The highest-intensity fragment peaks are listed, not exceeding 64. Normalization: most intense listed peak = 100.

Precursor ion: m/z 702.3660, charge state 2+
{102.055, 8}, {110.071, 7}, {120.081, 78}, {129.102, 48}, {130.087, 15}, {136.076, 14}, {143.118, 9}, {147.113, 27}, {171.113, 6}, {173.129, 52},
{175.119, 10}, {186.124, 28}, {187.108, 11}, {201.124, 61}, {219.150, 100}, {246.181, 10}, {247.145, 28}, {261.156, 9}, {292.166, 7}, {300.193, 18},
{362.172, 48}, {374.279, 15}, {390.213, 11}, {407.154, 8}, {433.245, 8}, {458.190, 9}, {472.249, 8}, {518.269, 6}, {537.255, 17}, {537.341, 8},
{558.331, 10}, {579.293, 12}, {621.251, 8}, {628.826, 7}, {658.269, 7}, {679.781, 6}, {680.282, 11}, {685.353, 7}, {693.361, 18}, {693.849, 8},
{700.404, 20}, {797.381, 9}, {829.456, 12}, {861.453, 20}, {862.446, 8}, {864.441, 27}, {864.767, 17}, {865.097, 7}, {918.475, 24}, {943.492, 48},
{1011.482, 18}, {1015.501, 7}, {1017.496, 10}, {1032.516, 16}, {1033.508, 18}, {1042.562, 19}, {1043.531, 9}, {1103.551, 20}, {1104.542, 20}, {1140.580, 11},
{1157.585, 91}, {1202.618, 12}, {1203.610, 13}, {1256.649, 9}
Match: FVDVNEYYKVK, probability 0.99
Formula: C67H98N14O19; Monoisotopic mass: 1402.7133 Da; Cleavages seen: 9 of 10; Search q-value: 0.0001
Fragment ions:
* 102.055 = Imm-E
* 120.081 = Imm-F
* 129.102 = y1-H2O
* 130.087 = y1-NH3
* 136.076 = Imm-Y
* 147.113 = y1
* 219.150 = a2
* 246.181 = y2
* 247.145 = b2
* 292.166 = int. YK
* 362.172 = b3
* 374.279 = y3
* 407.154 = int. NEY
* 458.190 = int. DVNE
* 472.249 = y7++
* 537.341 = y4
* 579.293 = y9++
* 628.826 = y10++
* 693.361 = precursor-H2O++
* 693.849 = precursor-NH3++
* 700.404 = y5
* 943.492 = y7
* 1042.562 = y8
* 1157.585 = y9
* 1256.649 = y10
Probable co-eluting peptide: TVVANGPAGVFENK, 2+, precursor 701.87. Ions: b2 201.124, y2 261.156, b3 300.193, y8 861.453, y9 918.475, y10 1032.516, y11 1103.551, y12 1202.618

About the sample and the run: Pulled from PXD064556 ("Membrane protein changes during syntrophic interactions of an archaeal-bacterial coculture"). Species listed for the study: Nitratidesulfovibrio vulgaris str. Hildenborough and Methanococcus maripaludis S2. Sample details: treatment: monoculture; material: whole cells; medium: CCMA medium, anaerobic, 37 °C; time: stationary phase. Digestion enzyme: trypsin. Spectra were recorded on Orbitrap Exploris 480 using HCD fragmentation.